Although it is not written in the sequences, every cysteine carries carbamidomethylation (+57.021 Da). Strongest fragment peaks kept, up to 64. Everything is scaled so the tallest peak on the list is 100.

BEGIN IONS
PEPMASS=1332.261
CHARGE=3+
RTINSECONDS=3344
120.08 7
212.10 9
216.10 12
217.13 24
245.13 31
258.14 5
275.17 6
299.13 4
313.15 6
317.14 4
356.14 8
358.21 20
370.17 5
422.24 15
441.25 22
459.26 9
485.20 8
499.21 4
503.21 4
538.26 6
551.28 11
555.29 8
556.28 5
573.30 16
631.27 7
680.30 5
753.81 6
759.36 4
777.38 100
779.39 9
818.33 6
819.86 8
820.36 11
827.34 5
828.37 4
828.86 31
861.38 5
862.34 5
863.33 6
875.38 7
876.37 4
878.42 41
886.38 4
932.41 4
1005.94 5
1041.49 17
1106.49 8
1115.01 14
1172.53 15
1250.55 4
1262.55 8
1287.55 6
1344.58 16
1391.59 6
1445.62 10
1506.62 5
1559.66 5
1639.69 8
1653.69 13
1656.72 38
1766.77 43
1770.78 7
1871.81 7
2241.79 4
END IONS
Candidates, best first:
- SQTAEYMQSHVEDFLPFLTNPNTGDMYTPEEFQK (0.99)
Modifications: none
Backbone bonds with an ion: 23 of 33
Protein match: Deubiquitinase OTUD6B (OTUD6B, Q8N6M0)
Observed mass: 3993.761 Da
Peaks accounted for:
* 120.08 = imm(F)
* 212.10 = int NP
* 216.10 = b2+
* 217.13 = int PF-CO
* 245.13 = int PF
* 258.14 = y2-NH3+
* 275.17 = y2+
* 299.13 = b3-H2O+
* 313.15 = int TNP
* 317.14 = b3+
* 356.14 = int PEE
* 358.21 = int FLP
* 370.17 = b4-H2O+
* 422.24 = y3+
* 459.26 = int PFLT
* 485.20 = int PNTGD
* 499.21 = b5-H2O+
* 503.21 = int PEEF
* 551.28 = y4+
* 573.30 = int PFLTN
* 631.27 = int PEEFQ
* 753.81 = b13++
* 759.36 = y6-H2O+
* 777.38 = y6+
* 818.33 = b14-H2O++
* 819.86 = y14-H2O++
* 820.36 = y14-NH3++
* 827.34 = b14++
* 828.86 = y14++
* 875.38 = b15-NH3++
* 878.42 = y7+
* 932.41 = b16++
* 1005.94 = b17++
* 1041.49 = y8+
* 1106.49 = y19-NH3++
* 1115.01 = y19++
* 1172.53 = y9+
* 1262.55 = b11+
* 1287.55 = y10+
* 1344.58 = y11+
* 1391.59 = b12+
* 1445.62 = y12+
* 1506.62 = b13+
* 1559.66 = y13+
* 1639.69 = y14-NH3+
* 1653.69 = b14+
* 1656.72 = y14+
* 1766.77 = b15+
* 1770.78 = y15+
* 1871.81 = y16+

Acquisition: The origin of the sample is Homo sapiens. Proteins were cut into peptides with trypsin. These are HCD spectra.